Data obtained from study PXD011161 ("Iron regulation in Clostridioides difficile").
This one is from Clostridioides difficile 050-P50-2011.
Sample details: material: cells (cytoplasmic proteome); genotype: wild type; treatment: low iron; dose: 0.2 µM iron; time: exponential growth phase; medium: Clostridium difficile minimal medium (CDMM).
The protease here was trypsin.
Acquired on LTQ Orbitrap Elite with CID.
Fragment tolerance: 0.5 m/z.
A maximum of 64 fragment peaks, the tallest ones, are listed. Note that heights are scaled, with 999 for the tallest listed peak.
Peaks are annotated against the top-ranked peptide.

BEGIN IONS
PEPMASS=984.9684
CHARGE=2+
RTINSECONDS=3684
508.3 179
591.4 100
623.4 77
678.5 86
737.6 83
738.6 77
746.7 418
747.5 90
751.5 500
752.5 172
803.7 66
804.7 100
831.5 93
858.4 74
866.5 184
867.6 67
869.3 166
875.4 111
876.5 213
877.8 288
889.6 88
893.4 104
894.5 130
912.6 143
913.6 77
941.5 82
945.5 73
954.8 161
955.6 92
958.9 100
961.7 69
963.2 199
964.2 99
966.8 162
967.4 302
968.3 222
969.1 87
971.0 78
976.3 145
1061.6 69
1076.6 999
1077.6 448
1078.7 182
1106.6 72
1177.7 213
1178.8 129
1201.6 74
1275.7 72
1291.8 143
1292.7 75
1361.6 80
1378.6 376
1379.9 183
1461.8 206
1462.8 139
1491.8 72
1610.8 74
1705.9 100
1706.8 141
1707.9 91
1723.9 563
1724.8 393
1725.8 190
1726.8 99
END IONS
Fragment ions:
508.3	y4
623.4	y5
751.5	y6
866.5	y7
1076.6	y9
1177.7	y10
1291.8	y11
1378.6	y12
1491.8	y13
746.7	y13(2+)
591.4	b5
678.5	b6
893.4	b8
1461.8	b13
1723.9	b15
737.6	y13-H2O(2+)
875.4	b8-H2O
876.5	b8-NH3
1201.6	b11-NH3
1705.9	b15-H2O
1706.8	b15-NH3
976.3	p-H2O(2+)
752.5	y6 M+1
867.6	y7 M+1
1077.6	y9 M+1
1178.8	y10 M+1
1292.7	y11 M+1
1462.8	b13 M+1
1707.9	b15-NH3 M+1
1724.8	b15 M+1
Possible identities:
* TNFDLSNTPIDKDFDAR (prob. 99%)
Modifications: none; Molecular formula: C85H129N23O31; Explained intensity: 61%; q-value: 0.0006